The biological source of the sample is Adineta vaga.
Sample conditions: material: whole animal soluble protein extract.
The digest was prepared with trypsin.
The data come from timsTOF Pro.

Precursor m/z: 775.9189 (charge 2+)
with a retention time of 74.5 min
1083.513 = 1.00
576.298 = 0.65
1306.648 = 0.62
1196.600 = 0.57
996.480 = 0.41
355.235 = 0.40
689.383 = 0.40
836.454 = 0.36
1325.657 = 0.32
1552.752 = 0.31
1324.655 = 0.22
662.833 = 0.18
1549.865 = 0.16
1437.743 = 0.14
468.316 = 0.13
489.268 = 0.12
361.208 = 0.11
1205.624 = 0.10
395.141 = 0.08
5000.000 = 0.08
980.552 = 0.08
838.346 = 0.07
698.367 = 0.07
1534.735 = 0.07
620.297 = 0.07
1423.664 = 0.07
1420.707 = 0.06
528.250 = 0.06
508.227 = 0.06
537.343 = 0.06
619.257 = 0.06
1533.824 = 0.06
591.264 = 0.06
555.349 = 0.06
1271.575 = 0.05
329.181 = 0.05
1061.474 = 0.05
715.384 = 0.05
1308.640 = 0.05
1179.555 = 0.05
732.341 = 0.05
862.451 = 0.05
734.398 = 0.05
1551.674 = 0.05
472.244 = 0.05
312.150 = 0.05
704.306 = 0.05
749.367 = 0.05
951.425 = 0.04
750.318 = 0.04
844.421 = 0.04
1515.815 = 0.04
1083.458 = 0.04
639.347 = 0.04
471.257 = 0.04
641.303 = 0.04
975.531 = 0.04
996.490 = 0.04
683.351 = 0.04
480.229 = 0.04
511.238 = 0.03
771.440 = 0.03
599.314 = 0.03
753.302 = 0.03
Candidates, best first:
* LLQLSC(+57.02)FISQDVK - 99%
Calculated monoisotopic mass: 1549.8174 Da; Matched intensity: 72%; Backbone bonds with an ion: 10 of 12; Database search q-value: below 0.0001; Source protein: Ubiquitin carboxyl-terminal hydrolase (XAT740_LOCUS18621, A0A814PD80); Residues: 269-281; Order not shown by the fragments: D11-K13
Marked peaks:
ion	m/z
y9	1083.513
y5	576.298
y11-H2O	1306.648
y10	1196.600
y8	996.480
b3	355.235
y6	689.383
y7	836.454
y11 13C	1325.657
y11	1324.655
y11^2	662.833
y12	1437.743
b4	468.316
y4	489.268
y3	361.208
internal-SC(+57.02)F	395.141
y12-NH3	1420.707
b5-H2O	537.343
b5	555.349
internal-QLS	329.181
b6	715.384
b7	862.451
y4-NH3	472.244
y4-H2O	471.257
b8	975.531